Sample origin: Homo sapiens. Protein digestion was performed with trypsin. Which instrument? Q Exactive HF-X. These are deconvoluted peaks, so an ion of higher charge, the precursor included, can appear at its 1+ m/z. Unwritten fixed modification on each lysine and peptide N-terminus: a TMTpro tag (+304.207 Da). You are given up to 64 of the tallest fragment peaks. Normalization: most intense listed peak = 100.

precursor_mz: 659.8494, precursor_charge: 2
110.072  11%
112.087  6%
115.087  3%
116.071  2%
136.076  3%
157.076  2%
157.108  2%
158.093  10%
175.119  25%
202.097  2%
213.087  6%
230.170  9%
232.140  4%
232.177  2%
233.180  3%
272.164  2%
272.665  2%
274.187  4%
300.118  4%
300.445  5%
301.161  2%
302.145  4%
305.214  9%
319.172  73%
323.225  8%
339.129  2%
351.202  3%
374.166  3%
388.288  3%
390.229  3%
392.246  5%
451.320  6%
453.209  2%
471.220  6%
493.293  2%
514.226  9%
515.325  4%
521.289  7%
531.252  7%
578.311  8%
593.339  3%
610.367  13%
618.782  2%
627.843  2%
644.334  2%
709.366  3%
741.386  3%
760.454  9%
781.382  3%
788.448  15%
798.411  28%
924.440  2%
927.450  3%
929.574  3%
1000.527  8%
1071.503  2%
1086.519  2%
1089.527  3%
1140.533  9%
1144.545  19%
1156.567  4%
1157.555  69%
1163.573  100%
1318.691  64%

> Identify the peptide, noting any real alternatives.
SEGPLPDSGR
ID confidence: 99%
Other contenders: none in contention

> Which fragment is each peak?
112.087 imm. R-NH3; 157.108 y1-H2O; 158.093 y1-NH3; 175.119 y1; 232.140 y2; 300.118 PDS internal; 301.161 y3-H2O; 302.145 y3-NH3; 305.214 tag ion; 319.172 y3; 392.246 b1; 493.293 a2; 514.226 y5-NH3; 521.289 b2; 531.252 y5; 578.311 b3; 644.334 y6; 741.386 y7; 760.454 a5; 781.382 y8-NH3; 788.448 b5; 798.411 y8; 927.450 y9; 1000.527 b7; 1318.691 parent

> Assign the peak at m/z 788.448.
The peak at m/z 788.448 is b5: the first 5 residues (SEGPL), charge 1+.

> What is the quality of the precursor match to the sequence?
Error in ppm: -0.5 (calculated m/z 659.8497).